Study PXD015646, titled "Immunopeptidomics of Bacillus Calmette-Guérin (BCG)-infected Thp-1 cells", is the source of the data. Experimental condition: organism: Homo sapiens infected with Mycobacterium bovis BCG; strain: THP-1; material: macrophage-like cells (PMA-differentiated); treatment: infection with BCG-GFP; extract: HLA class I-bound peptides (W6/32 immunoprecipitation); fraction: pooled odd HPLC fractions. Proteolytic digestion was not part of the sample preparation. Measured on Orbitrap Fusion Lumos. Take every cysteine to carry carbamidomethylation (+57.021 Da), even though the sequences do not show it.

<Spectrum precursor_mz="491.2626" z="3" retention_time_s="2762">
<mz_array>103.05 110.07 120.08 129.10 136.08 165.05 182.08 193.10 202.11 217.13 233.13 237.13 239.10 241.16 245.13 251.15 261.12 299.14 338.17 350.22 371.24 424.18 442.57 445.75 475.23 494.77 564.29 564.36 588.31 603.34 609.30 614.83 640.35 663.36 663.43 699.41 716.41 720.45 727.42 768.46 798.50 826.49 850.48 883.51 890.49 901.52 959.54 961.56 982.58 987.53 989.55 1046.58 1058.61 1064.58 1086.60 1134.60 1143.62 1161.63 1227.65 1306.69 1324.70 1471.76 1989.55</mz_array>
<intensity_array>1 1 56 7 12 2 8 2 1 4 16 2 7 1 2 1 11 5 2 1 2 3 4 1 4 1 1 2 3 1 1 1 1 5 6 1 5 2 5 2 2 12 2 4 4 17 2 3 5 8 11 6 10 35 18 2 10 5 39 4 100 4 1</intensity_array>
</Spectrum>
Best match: FPYYGKKLHVGY (99%)
Modifications: none | Molecular formula: C74H102N16O16 | Monoisotopic mass: 1470.7660 Da | Share of listed intensity explained: 67% | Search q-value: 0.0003 | Protein match: Sodium/potassium-transporting ATPase subunit beta-3 (ATP1B3, P54709)
Explained peaks:
| m/z | ion |
|---|---|
| 182.08 | y1 |
| 239.10 | y2 |
| 338.17 | y3 |
| 475.23 | y4 |
| 588.31 | y5 |
| 716.41 | y6 |
| 901.52 | y8 |
| 1064.58 | y9 |
| 1227.65 | y10 |
| 1324.70 | y11 |
| 245.13 | b2 |
| 1134.60 | b9 |
| 217.13 | a2 |
| 1471.76 | precursor |
| 233.13 | PY-CO internal |
| 237.13 | HV internal |
| 251.15 | LH internal |
| 261.12 | PY internal |
| 350.22 | LHV internal |
| 424.18 | PYY internal |
| 609.30 | PYYGK internal |
| 110.07 | immonium H |
| 120.08 | immonium F |
| 136.08 | immonium Y |